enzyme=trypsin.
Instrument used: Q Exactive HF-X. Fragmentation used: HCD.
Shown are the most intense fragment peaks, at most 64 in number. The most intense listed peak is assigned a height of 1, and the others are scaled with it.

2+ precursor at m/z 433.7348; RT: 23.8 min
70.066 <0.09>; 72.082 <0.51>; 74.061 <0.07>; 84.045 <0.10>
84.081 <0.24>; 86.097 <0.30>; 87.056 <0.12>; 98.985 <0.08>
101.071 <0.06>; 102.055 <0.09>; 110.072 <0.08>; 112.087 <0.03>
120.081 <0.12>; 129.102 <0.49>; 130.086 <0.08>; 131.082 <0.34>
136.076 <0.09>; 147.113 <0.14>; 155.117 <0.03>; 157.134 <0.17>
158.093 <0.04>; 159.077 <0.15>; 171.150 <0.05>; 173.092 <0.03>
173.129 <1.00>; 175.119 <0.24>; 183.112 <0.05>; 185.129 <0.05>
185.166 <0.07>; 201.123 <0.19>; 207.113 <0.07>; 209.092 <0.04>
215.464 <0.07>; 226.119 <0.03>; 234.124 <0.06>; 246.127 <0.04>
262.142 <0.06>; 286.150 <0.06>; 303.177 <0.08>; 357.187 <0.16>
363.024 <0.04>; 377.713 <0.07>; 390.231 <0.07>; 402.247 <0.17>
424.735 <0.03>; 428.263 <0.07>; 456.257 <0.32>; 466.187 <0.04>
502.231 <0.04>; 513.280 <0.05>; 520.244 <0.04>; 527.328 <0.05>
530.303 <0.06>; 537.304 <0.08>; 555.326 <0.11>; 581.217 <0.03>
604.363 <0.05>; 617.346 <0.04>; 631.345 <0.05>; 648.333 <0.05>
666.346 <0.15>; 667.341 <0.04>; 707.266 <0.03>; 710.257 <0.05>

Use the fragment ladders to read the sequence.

For the precursor at m/z 433.7348 in charge state 2+, the neutral mass is 865.455 Da.

The y ladder begins at 19.018 (water plus a proton) and is read from the C-terminus:
y1 147.113: +128.095 = K
y2 262.142: +115.029 = D
y3 390.231: +128.089 = K
y4 537.304: +147.073 = F
y5 666.346: +129.042 = E
Taking the last y ion from MH+ leaves 200.12 = possibly L/I + S, or T + V (order not shown)

That gives <gap 200.12>EFKDK; these steps do not settle the rest.

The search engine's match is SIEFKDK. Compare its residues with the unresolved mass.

Gap 200.12 -> SI (200.116)
Whole peptide: calculated 865.455 Da, measured 865.455.

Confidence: highly likely
Peak annotations:
84.05 → immonium E-H2O
84.08 → immonium K-NH3
86.10 → immonium L/I
102.06 → immonium E
120.08 → immonium F
129.10 → y1-H2O
130.09 → y1-NH3
147.11 → y1
173.13 → a2
183.11 → b2-H2O
201.12 → b2
262.14 → y2
390.23 → y3
520.24 → int. EFKD
537.30 → y4
648.33 → y5-H2O
666.35 → y5
Another precursor seems to contribute: RAEVVNTQVQR (3+), giving y1 175.12, y2 303.18, b3 357.19, y3 402.25, b4 456.26, y4 530.30, b5 555.33